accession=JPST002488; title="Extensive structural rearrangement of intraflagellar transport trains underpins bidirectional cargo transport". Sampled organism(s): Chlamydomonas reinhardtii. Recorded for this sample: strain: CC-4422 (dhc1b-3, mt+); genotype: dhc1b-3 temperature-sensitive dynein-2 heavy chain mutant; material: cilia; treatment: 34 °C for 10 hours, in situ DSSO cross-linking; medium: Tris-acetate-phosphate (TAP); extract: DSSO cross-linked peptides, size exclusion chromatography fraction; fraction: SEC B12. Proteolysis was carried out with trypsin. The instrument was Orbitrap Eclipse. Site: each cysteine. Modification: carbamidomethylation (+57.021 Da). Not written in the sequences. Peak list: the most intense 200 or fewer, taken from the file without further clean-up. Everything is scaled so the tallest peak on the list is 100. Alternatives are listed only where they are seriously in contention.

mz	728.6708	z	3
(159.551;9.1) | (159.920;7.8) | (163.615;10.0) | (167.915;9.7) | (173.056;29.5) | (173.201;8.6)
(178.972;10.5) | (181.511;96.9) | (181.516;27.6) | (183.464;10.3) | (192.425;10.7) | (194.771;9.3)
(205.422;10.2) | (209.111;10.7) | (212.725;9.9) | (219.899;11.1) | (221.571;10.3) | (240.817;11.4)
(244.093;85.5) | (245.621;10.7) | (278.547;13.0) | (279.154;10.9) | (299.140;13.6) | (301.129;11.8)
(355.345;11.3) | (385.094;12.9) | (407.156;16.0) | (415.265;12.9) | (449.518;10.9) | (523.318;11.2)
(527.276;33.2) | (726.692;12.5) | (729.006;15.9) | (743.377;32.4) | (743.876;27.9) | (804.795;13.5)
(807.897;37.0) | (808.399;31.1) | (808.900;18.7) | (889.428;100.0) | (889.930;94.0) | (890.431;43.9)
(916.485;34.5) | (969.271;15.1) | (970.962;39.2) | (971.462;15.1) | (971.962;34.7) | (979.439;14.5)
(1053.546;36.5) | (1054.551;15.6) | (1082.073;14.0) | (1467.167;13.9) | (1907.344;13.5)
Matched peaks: 173.056 [b2], 244.093 [b3], 407.156 [b4], 527.276 [y10^2], 743.377 [y14^2], 743.876 [y14^2 M+1], 807.897 [y15^2], 808.399 [y15^2 M+1], 808.900 [y15^2 M+2], 889.428 [y16^2], 889.930 [y16^2 M+1], 890.431 [y16^2 M+2], 916.485 [y9], 970.962 [y17^2], 971.462 [y17^2 M+1], 971.962 [y17^2 M+2], 1053.546 [y10], 1054.551 [y10 M+1]
Matches:
* DGAYYEGEFVHGEIVGQGTR [90%]
Formula: C96H138N26O33
Precursor error: -0.6 ppm
Bond coverage: 7 of 19
Taxon: Chlamydomonas reinhardtii
Observed mass: 2182.991 Da